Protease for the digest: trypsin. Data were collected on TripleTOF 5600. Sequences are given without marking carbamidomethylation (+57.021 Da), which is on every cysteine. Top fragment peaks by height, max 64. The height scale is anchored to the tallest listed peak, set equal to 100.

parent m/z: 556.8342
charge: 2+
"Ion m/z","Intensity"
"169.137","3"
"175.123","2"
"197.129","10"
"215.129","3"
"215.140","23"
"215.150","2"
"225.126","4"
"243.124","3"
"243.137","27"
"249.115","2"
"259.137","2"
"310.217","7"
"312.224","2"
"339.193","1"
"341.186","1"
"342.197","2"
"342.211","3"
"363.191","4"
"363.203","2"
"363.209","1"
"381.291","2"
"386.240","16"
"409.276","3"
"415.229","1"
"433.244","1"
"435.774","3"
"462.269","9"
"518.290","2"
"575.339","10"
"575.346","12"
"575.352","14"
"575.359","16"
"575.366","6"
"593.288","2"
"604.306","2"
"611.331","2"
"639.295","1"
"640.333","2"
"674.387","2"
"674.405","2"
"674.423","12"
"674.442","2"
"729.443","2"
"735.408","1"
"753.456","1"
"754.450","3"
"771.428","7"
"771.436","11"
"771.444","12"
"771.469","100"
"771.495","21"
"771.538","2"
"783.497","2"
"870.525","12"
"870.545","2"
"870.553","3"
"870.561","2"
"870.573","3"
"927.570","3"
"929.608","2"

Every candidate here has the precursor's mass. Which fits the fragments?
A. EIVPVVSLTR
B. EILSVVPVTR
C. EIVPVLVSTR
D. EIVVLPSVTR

Option C. Matched b and y ion counts: 8 for A, 3 for B, 10 for C and 7 for D.

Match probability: 99%
Peak assignments: 771.469 -> y7; 243.137 -> b2; 215.140 -> a2; 386.240 -> y7(2+); 575.352 -> y5; 674.423 -> y6; 197.129 -> VP internal; 462.269 -> y4; 225.126 -> b2-H2O; 435.774 -> y8(2+); 754.450 -> y7-NH3; 363.203 -> y3; 870.545 -> y8; 342.197 -> b3; 259.137 -> y2-NH3; 753.456 -> y7-H2O